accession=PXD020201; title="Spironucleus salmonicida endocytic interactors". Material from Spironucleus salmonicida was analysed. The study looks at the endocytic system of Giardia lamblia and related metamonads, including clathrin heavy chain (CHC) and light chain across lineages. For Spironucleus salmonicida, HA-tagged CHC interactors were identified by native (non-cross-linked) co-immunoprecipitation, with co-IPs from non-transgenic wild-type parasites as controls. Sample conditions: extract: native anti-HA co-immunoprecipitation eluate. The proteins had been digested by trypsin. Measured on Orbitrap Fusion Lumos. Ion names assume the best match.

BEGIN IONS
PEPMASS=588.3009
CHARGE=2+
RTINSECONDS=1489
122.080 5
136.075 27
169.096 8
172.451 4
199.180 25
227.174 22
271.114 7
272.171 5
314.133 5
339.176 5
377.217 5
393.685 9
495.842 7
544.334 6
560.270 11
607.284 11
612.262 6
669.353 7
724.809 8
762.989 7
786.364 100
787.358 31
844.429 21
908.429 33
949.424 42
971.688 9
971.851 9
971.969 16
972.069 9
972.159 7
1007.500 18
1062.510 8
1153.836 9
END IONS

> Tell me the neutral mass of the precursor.
1174.587 Da, obtained as 2 × (m/z − 1.00728).

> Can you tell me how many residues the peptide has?
The peptide is 9 residues long.

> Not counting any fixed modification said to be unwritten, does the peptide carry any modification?
Nope.

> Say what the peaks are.
560.27 y4
786.36 y6 +PE
393.69 y6++
949.42 y7 +Y
1062.51 y8 +L
227.17 b2 +LL
199.18 a2
314.13 int(PES)
136.08 Imm-Y

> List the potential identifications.
LLYPESYYK (98%)

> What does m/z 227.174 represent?
At m/z 227.174 the ion is b2, which denotes the first 2 residues (LL), charge 1+.

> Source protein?
Uncharacterized protein (SS50377_27297, A0A9P8LMZ2), residues 1145 to 1153; the same sequence is also encoded elsewhere (other genes: 4).